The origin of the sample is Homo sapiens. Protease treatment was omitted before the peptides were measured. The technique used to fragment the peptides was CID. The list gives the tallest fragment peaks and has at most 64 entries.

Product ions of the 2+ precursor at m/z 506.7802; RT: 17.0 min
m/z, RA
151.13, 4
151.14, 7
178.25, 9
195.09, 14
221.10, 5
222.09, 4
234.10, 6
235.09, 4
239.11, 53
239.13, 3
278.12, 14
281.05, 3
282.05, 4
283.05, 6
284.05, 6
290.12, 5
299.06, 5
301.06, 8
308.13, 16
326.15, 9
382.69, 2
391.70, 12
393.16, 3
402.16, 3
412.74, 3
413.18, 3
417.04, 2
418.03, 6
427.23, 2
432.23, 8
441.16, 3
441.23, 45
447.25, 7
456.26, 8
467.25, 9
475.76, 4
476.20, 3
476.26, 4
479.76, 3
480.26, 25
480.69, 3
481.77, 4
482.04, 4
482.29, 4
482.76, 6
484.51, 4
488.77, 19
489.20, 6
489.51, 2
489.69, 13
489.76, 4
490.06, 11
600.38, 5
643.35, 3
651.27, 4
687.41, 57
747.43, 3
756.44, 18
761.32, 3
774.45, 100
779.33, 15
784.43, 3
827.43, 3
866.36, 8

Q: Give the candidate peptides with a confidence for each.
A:
- THSSVNRVL, 99%

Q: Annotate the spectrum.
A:
* 600.38 = y5+
* 687.41 = y6+
* 774.45 = y7+
* 456.26 = y8++
* 239.11 = b2+
* 326.15 = b3+
* 413.18 = b4+
* 391.70 = b7++
* 441.23 = b8++
* 756.44 = y7-H2O+
* 447.25 = y8-H2O++
* 221.10 = b2-H2O+
* 308.13 = b3-H2O+
* 382.69 = b7-H2O++
* 432.23 = b8-H2O++

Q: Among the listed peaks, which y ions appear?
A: y5, y6, y7 and y8.